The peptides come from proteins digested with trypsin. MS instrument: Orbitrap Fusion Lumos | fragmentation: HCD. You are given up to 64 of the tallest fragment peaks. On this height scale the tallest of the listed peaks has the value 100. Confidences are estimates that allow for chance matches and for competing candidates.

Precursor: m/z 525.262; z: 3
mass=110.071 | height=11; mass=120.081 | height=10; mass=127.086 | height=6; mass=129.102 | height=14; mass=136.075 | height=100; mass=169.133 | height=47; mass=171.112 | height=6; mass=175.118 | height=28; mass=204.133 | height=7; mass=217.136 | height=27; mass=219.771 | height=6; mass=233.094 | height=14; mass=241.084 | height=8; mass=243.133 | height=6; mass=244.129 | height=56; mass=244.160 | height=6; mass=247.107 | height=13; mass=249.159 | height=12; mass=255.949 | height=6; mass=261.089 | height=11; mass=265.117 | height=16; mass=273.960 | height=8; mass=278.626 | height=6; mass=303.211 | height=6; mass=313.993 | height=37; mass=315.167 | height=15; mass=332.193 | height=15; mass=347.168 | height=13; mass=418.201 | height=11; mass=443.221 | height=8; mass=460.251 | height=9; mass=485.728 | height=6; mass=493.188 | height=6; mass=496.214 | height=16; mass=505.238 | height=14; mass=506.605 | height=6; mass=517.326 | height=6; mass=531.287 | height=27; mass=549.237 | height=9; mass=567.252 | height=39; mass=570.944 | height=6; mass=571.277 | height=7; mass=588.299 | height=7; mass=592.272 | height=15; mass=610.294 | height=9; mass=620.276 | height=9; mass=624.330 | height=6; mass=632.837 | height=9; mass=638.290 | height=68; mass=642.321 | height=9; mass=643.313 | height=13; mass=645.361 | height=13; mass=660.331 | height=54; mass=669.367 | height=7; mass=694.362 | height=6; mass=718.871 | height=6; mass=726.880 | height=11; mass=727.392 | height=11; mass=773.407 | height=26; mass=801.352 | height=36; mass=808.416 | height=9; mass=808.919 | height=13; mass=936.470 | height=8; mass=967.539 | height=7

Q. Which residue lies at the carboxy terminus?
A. Lysine (K)

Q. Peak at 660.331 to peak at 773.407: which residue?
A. The match is leucine or isoleucine (L/I): gap 113.076, residue mass 113.084.

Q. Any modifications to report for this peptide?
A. Nope.

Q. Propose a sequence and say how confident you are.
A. HSEAAAAYIEAQQGK
Confidence: 0.90

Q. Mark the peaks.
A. 110.071 is immonium H; 129.102 is y1-H2O; 136.075 is immonium Y; 204.133 is y2; 243.133 is int IE; 315.167 is y3-NH3; 332.193 is y3; 443.221 is y4-NH3; 460.251 is y4; 496.214 is b5; 531.287 is y5; 549.237 is b6-H2O; 567.252 is b6; 610.294 is a7; 620.276 is b7-H2O; 638.290 is b7; 642.321 is y6-H2O; 660.331 is y6; 773.407 is y7; 801.352 is b8; 936.470 is y8

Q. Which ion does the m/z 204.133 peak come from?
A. m/z: 204.133 | Ion: y2 | Description: the last 2 residues (GK), charge 1+

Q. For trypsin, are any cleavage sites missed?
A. It has none.